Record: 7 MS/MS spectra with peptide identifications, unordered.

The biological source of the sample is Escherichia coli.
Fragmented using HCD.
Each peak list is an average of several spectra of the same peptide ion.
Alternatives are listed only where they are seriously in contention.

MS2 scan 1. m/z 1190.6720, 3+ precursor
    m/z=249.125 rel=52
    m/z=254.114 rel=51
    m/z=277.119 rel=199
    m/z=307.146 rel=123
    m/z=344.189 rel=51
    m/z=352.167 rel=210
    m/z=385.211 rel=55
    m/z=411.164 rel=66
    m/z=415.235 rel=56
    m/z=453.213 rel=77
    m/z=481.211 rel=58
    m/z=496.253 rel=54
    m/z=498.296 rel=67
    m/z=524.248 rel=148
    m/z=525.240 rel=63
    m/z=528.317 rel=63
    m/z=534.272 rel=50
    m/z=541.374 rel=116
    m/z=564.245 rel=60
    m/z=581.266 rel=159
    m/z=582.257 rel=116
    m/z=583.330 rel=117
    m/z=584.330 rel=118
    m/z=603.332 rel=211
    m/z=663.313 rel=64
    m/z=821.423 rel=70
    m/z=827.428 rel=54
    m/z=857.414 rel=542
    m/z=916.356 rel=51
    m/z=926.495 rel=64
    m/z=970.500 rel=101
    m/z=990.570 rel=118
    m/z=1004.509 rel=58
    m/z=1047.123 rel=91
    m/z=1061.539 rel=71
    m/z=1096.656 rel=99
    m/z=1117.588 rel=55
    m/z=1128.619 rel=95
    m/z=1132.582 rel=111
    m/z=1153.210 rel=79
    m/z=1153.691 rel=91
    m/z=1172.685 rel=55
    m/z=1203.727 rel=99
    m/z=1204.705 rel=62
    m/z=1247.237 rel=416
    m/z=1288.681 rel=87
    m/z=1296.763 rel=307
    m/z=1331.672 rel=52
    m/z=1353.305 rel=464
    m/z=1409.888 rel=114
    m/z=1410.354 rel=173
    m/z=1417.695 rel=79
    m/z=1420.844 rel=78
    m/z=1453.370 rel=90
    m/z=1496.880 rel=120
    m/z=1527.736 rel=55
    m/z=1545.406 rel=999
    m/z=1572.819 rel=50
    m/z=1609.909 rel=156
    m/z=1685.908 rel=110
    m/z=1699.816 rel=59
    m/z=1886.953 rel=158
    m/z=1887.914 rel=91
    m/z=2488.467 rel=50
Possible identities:
1) GFFEPSSILVSTLVLTLRPTGLLPLVTDSLPMR - 0.99
Assignments: y29(2+) = 1545.406, y25(2+) = 1353.305, y23(2+) = 1247.237, y24(2+) = 1296.763, y5 = 603.332, b3 = 352.167, FE internal = 277.119, y15 = 1609.909, y28(2+) = 1496.880, y18(2+) = 990.570, y26(2+) = 1409.888, y20(2+) = 1096.656, y22(2+) = 1203.727, y10 = 1128.619, y19(2+) = 1047.123, y27(2+) = 1453.370, y21(2+) = 1153.210, a4 = 453.213, y4-18 = 498.296, b4 = 481.211, y3-18 = 385.211, FE-28 internal = 249.125

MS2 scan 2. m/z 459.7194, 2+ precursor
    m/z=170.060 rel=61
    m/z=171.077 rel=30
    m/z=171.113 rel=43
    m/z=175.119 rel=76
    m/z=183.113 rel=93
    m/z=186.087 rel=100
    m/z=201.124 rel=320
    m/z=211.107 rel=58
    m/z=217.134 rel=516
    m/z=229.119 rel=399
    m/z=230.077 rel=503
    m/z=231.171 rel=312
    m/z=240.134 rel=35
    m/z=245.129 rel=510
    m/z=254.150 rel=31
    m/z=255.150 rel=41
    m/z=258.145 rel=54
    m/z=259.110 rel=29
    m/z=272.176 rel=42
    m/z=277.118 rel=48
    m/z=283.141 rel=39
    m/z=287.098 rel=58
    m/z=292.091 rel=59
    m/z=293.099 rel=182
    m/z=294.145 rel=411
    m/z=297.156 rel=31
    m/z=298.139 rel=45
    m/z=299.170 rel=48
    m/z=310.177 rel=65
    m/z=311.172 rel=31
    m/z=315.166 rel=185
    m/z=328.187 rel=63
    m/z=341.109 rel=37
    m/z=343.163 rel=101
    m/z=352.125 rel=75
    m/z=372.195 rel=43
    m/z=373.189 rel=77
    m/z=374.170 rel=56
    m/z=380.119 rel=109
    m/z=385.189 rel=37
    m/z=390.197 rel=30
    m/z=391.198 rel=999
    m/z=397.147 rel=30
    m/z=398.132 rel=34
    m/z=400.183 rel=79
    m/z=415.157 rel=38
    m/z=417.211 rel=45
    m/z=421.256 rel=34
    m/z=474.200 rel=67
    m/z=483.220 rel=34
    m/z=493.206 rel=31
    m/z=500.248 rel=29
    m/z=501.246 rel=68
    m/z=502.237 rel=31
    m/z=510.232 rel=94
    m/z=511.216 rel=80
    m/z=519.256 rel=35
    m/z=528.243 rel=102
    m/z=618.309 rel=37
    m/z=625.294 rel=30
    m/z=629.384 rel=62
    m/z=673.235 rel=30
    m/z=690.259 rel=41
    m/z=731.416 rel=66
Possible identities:
1) GGDLGQPFQ - 0.99
Assignments: y3 = 391.198, b3 = 230.077, y2 = 294.145, a4 = 315.166, b6 = 528.243, b4 = 343.163, b6-18 = 510.232, b6-17 = 511.216, b5 = 400.183, y3-18 = 373.189, y4-18 = 501.246, y3-17 = 374.170, LGQ internal = 299.170, y2-17 = 277.118, GQP internal = 283.141, y4 = 519.256, b7 = 625.294, a6 = 500.248

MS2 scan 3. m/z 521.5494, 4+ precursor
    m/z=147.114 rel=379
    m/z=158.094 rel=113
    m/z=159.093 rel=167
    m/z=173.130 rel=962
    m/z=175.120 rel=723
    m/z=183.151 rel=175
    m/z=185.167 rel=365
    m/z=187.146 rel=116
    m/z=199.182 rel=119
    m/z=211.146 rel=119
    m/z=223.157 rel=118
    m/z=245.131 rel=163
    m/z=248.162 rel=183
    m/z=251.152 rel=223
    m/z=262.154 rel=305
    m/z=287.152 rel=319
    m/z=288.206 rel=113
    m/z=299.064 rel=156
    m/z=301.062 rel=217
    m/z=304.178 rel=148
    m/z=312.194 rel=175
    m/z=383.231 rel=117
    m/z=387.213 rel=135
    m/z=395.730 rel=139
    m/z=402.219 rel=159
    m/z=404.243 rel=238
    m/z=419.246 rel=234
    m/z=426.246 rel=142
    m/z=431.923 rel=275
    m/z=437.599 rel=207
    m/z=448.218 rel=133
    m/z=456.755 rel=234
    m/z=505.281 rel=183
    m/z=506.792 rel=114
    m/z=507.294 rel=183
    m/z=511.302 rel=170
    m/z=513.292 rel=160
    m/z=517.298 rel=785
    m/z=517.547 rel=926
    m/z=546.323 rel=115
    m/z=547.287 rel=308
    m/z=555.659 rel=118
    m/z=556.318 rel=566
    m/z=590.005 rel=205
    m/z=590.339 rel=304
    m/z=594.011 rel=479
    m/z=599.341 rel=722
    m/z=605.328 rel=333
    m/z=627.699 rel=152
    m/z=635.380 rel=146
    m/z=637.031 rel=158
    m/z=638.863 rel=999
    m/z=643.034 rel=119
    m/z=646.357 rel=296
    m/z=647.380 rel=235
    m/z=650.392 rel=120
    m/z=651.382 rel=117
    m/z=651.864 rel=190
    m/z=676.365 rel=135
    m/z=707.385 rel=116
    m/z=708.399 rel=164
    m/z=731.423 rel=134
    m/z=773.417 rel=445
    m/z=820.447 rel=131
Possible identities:
1) FRLPHRPHLRPAWMIR - 0.99
Assignments: y10(2+) = 638.863, parent-17(4+) isotope = 517.547, parent-17(4+) = 517.298, y1 = 175.120, b14(3+) = 599.341, y13(3+) = 556.318, y14(3+) = 594.011, y6 = 773.417, y4 = 605.328, b2-17 = 287.152, y9(2+) = 590.339, b6(2+) = 404.243, b10-17(2+) = 647.380, y3 = 419.246, y7-17(2+) = 456.755, HL internal = 251.152, b10(3+) = 437.599, LP-28 internal = 183.151, imm W = 159.093, y11-17(2+) = 708.399, MI internal = 245.131, y8-17(2+) = 513.292, y3-17 = 402.219, b15(3+) = 637.031, b2 = 304.178, y10(3+) = 426.246, b6-17(2+) = 395.730, y6(2+) = 387.213, y5 = 676.365, b12-17(2+) = 731.423, LP internal = 211.146, b13(3+) = 555.659, HL-28 internal = 223.157, b5 = 651.382, y1-17 = 158.094, y2 = 288.206

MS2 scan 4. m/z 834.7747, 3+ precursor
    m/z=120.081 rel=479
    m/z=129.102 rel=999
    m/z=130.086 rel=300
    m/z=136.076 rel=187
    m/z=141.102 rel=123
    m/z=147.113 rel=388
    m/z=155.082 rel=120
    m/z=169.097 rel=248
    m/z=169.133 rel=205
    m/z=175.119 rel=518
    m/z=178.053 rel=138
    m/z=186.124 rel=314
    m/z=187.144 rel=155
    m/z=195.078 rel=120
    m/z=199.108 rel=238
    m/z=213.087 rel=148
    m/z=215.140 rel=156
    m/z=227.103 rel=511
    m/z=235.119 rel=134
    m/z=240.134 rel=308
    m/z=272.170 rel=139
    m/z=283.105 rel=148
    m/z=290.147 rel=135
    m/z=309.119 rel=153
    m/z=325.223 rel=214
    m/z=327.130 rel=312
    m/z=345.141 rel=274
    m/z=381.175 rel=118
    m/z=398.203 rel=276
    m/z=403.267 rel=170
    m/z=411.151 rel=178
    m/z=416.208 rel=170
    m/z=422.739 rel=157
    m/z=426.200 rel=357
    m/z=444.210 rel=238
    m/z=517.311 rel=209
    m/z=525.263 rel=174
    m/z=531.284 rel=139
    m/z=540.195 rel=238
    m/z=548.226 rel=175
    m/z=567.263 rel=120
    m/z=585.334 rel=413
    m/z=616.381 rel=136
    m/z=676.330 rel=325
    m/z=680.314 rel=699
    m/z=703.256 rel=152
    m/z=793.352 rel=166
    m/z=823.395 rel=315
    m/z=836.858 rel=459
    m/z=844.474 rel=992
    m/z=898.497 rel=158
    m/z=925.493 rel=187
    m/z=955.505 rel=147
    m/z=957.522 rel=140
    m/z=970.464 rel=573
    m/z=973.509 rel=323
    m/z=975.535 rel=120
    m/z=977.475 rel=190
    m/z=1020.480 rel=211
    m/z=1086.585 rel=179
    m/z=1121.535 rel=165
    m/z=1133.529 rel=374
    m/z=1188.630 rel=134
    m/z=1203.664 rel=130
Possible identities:
1) E[-18.0106]TNVVLKPGM[+15.9949]TFTIEPMVNAGKK - 0.99
Assignments: y1-18 = 129.102, y8 = 844.474, imm F = 120.081, y1 = 147.113, b4 = 426.200, y9 = 973.509, b3 = 327.130, y1-17 = 130.086, a4 = 398.203, y5 = 517.311, y10 = 1086.585, b5 = 525.263, y4 = 403.267, y8(2+) = 422.739, b3-18 = 309.119, b2 = 213.087, y9-18 = 955.505, y6 = 616.381, b2-18 = 195.078

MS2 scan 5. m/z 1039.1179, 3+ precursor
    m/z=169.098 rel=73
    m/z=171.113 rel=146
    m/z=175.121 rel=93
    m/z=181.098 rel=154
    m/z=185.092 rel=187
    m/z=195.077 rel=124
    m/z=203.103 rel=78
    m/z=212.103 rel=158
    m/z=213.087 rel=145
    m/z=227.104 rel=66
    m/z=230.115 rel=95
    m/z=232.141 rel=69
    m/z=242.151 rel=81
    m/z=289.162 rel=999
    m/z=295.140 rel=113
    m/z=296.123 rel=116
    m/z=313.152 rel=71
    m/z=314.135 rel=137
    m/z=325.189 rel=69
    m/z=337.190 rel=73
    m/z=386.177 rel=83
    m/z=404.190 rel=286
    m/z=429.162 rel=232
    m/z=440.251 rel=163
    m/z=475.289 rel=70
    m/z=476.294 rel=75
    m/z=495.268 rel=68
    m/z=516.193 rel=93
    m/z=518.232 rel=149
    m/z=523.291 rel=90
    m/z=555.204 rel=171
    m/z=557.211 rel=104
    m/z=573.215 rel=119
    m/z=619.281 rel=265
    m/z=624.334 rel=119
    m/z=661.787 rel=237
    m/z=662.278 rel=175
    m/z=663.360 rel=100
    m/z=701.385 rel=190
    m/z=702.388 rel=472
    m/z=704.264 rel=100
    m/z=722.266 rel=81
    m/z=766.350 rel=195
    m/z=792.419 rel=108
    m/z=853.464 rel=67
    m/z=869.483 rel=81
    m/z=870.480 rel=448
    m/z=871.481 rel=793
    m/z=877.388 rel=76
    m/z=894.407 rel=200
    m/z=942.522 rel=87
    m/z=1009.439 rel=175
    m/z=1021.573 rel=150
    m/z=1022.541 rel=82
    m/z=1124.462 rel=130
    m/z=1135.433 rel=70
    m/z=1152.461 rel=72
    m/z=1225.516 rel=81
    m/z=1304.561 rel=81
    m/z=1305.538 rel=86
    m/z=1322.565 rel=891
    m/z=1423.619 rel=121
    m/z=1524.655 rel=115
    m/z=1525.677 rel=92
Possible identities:
1) ETTDSGMTTNNPTLQTTPTDDQFTNN[+0.9840]GGR - 0.98
Assignments: y3 = 289.162, y12 = 1322.565, y4 = 404.190, y6 = 619.281, y12(2+) = 661.787, b4-18 = 429.162, y8 = 894.407, y7 = 766.350, y9 = 1009.439, y12(2+) isotope = 662.278, PTLQ internal = 440.251, NP internal = 212.103, y5 = 518.232, b2-18 = 213.087, b3-18 = 314.135, y10 = 1124.462, y13 = 1423.619, b6-18 = 573.215, y14 = 1524.655, NPT-18 internal = 295.140, b7-18 = 704.264, QT internal = 230.115, y1 = 175.121, b5-18 = 516.193, y14 isotope = 1525.677, y12-17 = 1305.538, y4-18 = 386.177, y12-18 = 1304.561, b7 = 722.266, LQ internal = 242.151, y11 = 1225.516, a2 = 203.103, y8-17 = 877.388, b11 = 1152.461, NPT internal = 313.152, b11-17 = 1135.433, y2 = 232.141

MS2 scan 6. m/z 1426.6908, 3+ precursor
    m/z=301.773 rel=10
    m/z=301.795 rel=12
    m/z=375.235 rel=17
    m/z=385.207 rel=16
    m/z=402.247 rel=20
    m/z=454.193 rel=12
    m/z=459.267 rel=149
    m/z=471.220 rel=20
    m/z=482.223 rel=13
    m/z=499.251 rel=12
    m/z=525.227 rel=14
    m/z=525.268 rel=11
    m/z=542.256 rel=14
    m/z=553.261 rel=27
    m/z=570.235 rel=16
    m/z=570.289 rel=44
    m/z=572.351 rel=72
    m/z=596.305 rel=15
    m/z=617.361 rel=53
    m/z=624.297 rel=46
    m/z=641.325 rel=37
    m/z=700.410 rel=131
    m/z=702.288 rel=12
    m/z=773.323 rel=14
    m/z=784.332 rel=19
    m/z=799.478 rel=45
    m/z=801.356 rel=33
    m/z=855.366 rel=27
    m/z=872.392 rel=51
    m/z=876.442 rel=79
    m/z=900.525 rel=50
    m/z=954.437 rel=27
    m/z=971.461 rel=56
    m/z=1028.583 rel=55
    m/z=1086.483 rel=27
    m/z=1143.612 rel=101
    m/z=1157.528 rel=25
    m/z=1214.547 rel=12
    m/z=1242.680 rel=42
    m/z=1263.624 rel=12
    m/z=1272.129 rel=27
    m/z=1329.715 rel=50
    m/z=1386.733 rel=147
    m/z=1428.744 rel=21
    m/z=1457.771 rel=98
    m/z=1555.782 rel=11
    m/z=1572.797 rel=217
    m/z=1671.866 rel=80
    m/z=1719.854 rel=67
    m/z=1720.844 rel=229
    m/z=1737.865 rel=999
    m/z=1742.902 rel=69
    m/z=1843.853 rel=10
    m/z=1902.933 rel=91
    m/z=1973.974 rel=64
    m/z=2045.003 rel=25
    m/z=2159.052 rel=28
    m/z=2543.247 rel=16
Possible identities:
1) GEVVNAAC[+57.0215]AVDAGSVDQTVQLGQVRTASLDQDGATSSAVGFNI - 0.90
Assignments: b10 = 971.461, b9 = 872.392, b7-17 = 624.297, b6 = 570.289, b7 = 641.325, b8 = 801.356, b6-17 = 553.261, b9-17 = 855.366, b10-17 = 954.437, b11 = 1086.483, b12 = 1157.528, b8-17 = 784.332, b4 = 385.207, b5-17 = 482.223, b13 = 1214.547, b5 = 499.251, b19 = 1843.853

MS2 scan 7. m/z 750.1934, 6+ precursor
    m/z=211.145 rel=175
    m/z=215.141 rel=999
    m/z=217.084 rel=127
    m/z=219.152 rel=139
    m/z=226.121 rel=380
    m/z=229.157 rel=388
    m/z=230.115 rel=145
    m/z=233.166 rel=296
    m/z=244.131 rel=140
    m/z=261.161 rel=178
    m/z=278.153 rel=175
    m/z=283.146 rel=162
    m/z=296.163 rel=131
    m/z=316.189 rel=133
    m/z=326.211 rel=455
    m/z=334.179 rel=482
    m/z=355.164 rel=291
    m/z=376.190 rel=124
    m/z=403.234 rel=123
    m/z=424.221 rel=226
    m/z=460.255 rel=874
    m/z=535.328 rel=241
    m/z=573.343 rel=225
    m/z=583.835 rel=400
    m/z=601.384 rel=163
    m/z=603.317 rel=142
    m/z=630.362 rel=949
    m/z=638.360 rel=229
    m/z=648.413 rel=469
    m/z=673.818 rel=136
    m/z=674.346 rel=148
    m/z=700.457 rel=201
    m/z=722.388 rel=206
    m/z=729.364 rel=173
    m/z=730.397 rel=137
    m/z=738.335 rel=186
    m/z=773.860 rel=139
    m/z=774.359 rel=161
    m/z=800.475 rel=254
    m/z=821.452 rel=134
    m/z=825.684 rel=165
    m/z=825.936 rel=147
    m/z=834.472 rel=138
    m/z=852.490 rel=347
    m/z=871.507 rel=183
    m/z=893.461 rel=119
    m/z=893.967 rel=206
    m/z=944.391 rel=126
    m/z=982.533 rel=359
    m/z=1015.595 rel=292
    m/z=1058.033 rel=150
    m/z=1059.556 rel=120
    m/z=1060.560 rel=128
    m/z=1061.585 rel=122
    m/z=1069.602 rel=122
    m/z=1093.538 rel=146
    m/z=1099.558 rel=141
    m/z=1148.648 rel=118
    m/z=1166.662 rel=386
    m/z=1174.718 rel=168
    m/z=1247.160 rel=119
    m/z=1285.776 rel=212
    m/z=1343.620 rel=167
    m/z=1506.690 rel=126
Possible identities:
1) FLDQVAAKDAGDDEAMFYDEDYVTALEHGLPPTAGLGIGIDR - 0.90
Assignments: y6 = 630.362, y4 = 460.255, y12(2+) = 583.835, y12 = 1166.662, a2 = 233.166, y8 = 800.475, PPTAG internal = 424.221, y5 = 573.343, b14(2+) = 738.335, y9 = 871.507, b2 = 261.161, PPT-18 internal = 278.153, b15(2+) isotope = 774.359, TAG internal = 230.115, b5 = 603.317, b11-17 = 1099.558, b15(2+) = 773.860, b13(2+) = 673.818, PPT internal = 296.163, b10 isotope = 1060.560, b3 = 376.190, y3 = 403.234, y11 = 1069.602, b10 = 1059.556, y12-18 = 1148.648